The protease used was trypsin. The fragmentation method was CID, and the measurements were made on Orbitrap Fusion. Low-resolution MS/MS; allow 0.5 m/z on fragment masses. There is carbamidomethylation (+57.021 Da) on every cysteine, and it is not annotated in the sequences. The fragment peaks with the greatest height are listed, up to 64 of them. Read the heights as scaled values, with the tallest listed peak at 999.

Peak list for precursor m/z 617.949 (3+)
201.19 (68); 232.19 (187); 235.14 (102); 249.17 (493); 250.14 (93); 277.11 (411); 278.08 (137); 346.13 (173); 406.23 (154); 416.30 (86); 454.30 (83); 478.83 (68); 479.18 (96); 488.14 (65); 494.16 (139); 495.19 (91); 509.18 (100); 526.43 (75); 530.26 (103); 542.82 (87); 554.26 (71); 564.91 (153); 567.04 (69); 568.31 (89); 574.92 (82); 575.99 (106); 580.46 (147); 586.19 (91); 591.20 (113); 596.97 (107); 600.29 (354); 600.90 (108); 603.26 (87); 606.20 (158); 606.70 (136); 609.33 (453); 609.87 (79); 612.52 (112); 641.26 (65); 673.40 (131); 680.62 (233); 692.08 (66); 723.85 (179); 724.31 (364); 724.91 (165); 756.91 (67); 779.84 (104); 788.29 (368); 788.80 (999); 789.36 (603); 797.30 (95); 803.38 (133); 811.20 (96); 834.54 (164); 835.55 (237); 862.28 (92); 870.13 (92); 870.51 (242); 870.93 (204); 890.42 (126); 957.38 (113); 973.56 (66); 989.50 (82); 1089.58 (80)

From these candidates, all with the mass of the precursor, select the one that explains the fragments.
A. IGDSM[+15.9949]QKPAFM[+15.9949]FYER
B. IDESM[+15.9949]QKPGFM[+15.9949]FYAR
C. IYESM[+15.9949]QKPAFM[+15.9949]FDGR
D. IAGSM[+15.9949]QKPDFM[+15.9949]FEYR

The answer is C. How many b and y ions does each candidate match? 3 for A, 5 for B, 14 for C and 3 for D.

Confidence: 0.99
Marked peaks: y2 +GR (232.19); y4 +FD (494.16); y5 +M[+15.9949] (641.26); y6 +F (788.29); y8++ +PA (479.18); y9++ +K (542.82); y11++ +M[+15.9949]Q (680.62); y12++ +S (724.31); y13++ +E (788.80); y14++ +Y (870.13); y14+++ (580.46); b2 +IY (277.11); b3 +E (406.23); b10++ (606.20); b13++ +M[+15.9949]FD (811.20); b8-H2O++ (488.14); a2 (249.17)